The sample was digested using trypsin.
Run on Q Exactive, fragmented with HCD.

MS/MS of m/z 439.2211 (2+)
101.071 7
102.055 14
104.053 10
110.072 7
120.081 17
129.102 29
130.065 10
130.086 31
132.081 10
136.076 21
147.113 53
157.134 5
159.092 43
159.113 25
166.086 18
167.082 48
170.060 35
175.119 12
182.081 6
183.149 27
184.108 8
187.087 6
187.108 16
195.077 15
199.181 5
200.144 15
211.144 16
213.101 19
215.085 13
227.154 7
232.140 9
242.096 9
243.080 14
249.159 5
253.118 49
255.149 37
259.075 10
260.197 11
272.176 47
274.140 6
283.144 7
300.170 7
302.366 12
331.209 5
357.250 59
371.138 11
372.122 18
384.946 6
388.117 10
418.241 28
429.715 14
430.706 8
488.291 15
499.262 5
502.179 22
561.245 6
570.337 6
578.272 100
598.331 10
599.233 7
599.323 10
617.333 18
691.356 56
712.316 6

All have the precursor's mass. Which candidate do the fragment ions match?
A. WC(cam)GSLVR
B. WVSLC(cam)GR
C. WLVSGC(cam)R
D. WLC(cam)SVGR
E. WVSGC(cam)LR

Option D, WLC(cam)SVGR.

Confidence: almost certain
Annotated peaks: immonium W (159.092) | y_1 (175.119) | y_2 (232.140) | a_2 (272.176) | b_2 (300.170) | y_3 (331.209) | y_4 (418.241) | parent-17(2+) (430.706) | y_5-17 (561.245) | y_5 (578.272) | y_6 (691.356)